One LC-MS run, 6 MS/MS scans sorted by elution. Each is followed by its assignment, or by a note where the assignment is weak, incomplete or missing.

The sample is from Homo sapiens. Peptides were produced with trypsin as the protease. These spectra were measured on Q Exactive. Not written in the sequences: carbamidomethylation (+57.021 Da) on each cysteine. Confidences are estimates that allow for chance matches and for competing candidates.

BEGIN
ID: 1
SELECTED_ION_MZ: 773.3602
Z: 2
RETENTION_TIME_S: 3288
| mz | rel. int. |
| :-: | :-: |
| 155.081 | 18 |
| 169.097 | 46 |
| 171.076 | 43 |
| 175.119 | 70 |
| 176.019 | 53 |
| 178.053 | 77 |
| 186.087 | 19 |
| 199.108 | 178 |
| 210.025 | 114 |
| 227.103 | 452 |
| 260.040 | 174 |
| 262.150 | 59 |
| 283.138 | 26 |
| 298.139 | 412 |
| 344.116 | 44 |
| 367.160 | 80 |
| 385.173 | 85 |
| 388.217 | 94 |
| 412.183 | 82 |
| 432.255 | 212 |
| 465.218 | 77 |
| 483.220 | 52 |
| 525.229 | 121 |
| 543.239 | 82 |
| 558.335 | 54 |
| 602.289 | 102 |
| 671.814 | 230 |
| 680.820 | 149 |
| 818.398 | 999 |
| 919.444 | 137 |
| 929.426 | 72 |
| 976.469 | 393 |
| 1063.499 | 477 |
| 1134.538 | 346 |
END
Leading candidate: [+43.0058]-AAPEASGTPSSDAVSR (confidence 0.85)
Matched intensity: 80% | Bonds covered: 10 of 15 | Protein match: Coronin-1A (CORO1A, P31146) | Protein's organism: Homo sapiens | Order not shown by the fragments: A1-A2, P9-D12, A13-V14
Peak identities: 818.398 y8, 1063.499 y11, 227.103 internal PE, 298.139 internal APE, 976.469 y10, 1134.538 y12, 671.814 y14-H2O²⁺, 432.255 y4, 199.108 internal TP, 680.820 y14²⁺, 919.444 y9, 385.173 internal PEAS, 543.239 internal PEASGT, 412.183 b4, 175.119 y1, 262.150 y2, 483.220 b5, 169.097 internal AP, 283.138 b3, 186.087 b2

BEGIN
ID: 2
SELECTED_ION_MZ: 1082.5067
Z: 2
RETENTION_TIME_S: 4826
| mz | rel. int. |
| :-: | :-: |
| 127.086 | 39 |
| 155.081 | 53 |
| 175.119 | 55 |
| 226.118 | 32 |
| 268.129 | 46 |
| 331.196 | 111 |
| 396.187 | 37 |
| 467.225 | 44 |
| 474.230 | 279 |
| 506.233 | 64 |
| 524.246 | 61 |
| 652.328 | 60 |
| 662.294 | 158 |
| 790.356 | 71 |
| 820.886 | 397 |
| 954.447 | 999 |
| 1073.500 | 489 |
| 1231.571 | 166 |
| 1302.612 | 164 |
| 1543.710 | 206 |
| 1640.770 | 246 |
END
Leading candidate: GAAGPP[+15.9949]GPP[+15.9949]GAAGTP[+15.9949]GLQGMP[+15.9949]GER (confidence 0.35)
Peak identities: 954.447 y20²⁺, 1073.500 y10, 820.886 y17²⁺, 474.230 y4, 1640.770 y17, 1543.710 y16, 1231.571 y12, 1302.612 y13, 662.294 y6, 790.356 y7, 506.233 b7-H2O, 524.246 b7, 175.119 y1, 155.081 internal GP, 268.129 internal GPP[+15.9949], 467.225 b6, 127.086 internal GP-CO, 226.118 internal AGP

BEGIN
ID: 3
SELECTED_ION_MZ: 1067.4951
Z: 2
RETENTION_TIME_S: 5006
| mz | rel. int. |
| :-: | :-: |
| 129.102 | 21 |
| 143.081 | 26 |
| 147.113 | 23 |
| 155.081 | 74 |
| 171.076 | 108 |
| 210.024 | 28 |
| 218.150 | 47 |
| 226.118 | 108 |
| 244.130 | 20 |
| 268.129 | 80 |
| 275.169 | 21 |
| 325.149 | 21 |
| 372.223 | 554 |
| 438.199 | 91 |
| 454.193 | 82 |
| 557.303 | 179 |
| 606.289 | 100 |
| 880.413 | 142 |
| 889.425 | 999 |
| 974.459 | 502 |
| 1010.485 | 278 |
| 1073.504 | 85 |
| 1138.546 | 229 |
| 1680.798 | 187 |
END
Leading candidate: GEP[+15.9949]GPP[+15.9949]GPAGFAGPP[+15.9949]GADGQPGAK (confidence 0.35)
Peak identities: 889.425 y20²⁺, 372.223 y4, 974.459 y22²⁺, 1010.485 y11, 1138.546 y13, 1680.798 y19, 557.303 y6, 880.413 y20-H2O²⁺, 226.118 internal QP, 171.076 internal P[+15.9949]G, 438.199 internal P[+15.9949]GPP[+15.9949]G, 454.193 b5, 268.129 internal P[+15.9949]GP, 155.081 internal GP, 218.150 y2, 143.081 internal P[+15.9949]G-CO, 147.113 y1, 129.102 y1-H2O, 325.149 internal GPP[+15.9949]G, 275.169 y3

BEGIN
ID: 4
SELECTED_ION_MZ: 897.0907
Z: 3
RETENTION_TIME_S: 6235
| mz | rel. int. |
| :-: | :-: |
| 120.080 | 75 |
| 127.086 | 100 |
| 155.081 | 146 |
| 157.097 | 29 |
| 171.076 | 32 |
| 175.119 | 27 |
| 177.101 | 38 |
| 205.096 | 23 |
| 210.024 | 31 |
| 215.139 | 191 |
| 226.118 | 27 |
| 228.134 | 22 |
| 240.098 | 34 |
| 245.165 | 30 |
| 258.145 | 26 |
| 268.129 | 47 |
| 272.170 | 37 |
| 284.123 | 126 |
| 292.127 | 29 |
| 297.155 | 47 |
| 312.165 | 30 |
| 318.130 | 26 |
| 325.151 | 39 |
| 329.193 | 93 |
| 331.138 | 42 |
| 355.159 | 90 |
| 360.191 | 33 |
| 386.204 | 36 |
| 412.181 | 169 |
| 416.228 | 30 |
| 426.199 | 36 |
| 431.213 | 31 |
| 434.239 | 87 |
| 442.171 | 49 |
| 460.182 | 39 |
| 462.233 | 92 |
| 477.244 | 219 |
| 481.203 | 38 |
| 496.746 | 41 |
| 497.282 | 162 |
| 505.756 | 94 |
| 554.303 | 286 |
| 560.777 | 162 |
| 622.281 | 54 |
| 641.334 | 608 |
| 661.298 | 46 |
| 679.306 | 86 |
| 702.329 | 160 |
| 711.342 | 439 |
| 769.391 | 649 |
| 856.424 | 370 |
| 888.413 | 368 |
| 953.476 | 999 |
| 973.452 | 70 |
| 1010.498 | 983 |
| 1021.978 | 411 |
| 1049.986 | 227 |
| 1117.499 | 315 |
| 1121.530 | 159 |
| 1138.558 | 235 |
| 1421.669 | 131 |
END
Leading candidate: GFSGLQGPP[+15.9949]GPP[+15.9949]GSPGEQGPSGASGPAGPR (confidence 0.70)
Peak identities: 953.476 y11, 1010.498 y12, 769.391 y9, 641.334 y7, 711.342 y16²⁺, 1021.978 y23²⁺, 856.424 y10, 888.413 y20²⁺, 554.303 y6, 1138.558 y13, 477.244 y11²⁺, 412.181 internal PGEQ, 560.777 y13-H2O²⁺, 497.282 y5, 702.329 y16-H2O²⁺, 1121.530 y13-NH3, 155.081 internal GP, 1421.669 y16, 284.123 internal PGE, 127.086 internal GP-CO, 505.756 y12²⁺, 329.193 y3, 462.233 b5, 355.159 internal PP[+15.9949]GS, 434.239 a5, 120.080 imm F, 973.452 y22²⁺, 268.129 internal GPP[+15.9949], 331.138 b4-H2O, 496.746 y12-H2O²⁺, 325.151 internal GPP[+15.9949]G, 177.101 a2, 272.170 y2, 386.204 internal SGLQ, 171.076 internal P[+15.9949]G, 312.165 y3-NH3, 292.127 b3, 226.118 internal GPA, 175.119 y1, 258.145 internal SGL, 205.096 b2

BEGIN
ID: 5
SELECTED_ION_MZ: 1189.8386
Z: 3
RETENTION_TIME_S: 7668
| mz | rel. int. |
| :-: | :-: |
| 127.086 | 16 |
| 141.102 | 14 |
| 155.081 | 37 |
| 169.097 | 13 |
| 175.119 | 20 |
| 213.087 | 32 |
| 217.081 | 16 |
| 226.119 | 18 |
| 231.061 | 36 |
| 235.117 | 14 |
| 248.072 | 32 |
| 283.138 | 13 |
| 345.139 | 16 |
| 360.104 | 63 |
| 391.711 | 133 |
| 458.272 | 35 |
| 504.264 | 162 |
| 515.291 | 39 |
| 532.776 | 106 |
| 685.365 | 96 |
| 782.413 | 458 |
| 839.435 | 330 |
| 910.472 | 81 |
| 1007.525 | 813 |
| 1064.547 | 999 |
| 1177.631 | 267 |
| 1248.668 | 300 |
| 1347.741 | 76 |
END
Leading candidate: DDESCPDLPHSCSCSETNEVALGPAGPP[+15.9949]GGP[+15.9949]GLR (confidence 0.40)
Peak identities: 1064.547 y12, 1007.525 y11, 782.413 y8, 839.435 y9, 1248.668 y14, 1177.631 y13, 504.264 y11²⁺, 391.711 y8²⁺, 532.776 y12²⁺, 685.365 y7, 910.472 y10, 1347.741 y15, 360.104 b3, 515.291 y5, 155.081 internal GP, 231.061 b2, 458.272 y4, 213.087 internal PD, 248.072 internal SC, 175.119 y1, 226.119 internal GPA, 217.081 internal ES, 345.139 internal ETN, 127.086 internal GP-CO, 141.102 internal PA-CO, 235.117 internal PH, 283.138 internal GPAG, 169.097 internal PA

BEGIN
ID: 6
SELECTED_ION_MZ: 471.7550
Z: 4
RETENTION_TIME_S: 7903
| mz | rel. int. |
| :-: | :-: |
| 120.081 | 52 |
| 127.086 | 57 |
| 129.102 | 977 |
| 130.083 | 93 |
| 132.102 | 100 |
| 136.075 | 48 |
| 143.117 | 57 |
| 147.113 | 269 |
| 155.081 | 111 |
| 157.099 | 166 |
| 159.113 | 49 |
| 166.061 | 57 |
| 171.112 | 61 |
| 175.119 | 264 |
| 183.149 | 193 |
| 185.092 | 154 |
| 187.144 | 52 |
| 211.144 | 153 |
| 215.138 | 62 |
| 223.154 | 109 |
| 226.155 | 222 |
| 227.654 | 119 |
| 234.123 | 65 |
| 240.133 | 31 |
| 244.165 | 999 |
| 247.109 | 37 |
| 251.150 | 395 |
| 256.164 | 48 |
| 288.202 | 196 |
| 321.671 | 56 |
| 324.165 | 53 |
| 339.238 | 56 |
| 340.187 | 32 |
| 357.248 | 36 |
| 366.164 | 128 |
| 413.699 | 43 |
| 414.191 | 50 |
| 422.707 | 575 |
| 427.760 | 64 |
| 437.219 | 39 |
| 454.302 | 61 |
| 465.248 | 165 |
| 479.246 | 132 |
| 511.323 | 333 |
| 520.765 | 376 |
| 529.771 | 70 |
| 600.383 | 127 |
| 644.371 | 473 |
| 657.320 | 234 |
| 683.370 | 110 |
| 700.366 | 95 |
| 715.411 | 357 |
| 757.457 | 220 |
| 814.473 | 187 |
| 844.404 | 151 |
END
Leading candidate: LHIN[+0.9840]HNNLTESVGPLPK (confidence 0.45); alternatively LHINHNN[+0.9840]LTESVGPLPK (confidence 0.30); alternatively LHINHN[+0.9840]NLTESVGPLPK (confidence 0.20)
The site of the modification is ambiguous.
Protein match: Lumican (LUM, P51884) | Protein's organism: Homo sapiens
Peak identities for the first candidate: 244.165 y2, 129.102 y1-H2O, 422.707 b7²⁺, 251.150 b2, 520.765 b9-H2O²⁺, 511.323 y5, 147.113 y1, 226.155 y2-H2O, 183.149 internal PL-CO, 157.099 internal VG, 211.144 internal PL, 844.404 b7, 479.246 b8²⁺, 227.654 y4²⁺, 155.081 internal GP, 223.154 a2, 529.771 b9²⁺, 215.138 internal LT, 454.302 y4, 127.086 internal GP-CO, 339.238 y3-H2O, 187.144 internal LT-CO, 414.191 b7-NH3²⁺, 256.164 y5²⁺, 413.699 b7-H2O²⁺, 357.248 y3, 240.133 b4²⁺